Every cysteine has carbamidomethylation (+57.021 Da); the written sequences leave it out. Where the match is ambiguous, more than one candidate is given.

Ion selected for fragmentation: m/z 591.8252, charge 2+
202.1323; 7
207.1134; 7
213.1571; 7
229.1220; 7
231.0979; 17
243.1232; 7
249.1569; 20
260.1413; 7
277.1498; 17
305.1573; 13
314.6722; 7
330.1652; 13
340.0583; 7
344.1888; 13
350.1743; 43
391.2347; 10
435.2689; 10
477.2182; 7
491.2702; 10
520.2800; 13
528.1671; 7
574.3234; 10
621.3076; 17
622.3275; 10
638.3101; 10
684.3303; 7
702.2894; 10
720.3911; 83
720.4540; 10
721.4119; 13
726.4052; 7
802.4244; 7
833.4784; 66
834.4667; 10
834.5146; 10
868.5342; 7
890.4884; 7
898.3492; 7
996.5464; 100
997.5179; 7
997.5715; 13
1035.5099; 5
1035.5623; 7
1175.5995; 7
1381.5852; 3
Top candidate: SVYLVTELMK, firm
Modifications: none
Molecular formula: C54H91N11O16S
Monoisotopic mass: 1181.6366 Da
Share of listed intensity explained: 52%
Bond coverage: 5 of 9
Precursor neutral mass: 1181.636 Da
Interpreted peaks: 231.10 = TE internal | 260.14 = y2-18 | 330.17 = VTE internal | 350.17 = b3 | 391.23 = y3 | 520.28 = y4 | 720.39 = y6 | 833.48 = y7 | 996.55 = y8

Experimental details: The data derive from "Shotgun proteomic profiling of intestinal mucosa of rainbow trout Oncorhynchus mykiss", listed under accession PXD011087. Sample source (organism): Oncorhynchus mykiss. Sample details: material: posterior intestinal mucosa; treatment: mock exposure (sterile tryptic soya broth); time: 3 days post exposure; extract: FASP tryptic digest. Protein digestion was performed with trypsin. These spectra were measured on TripleTOF 5600.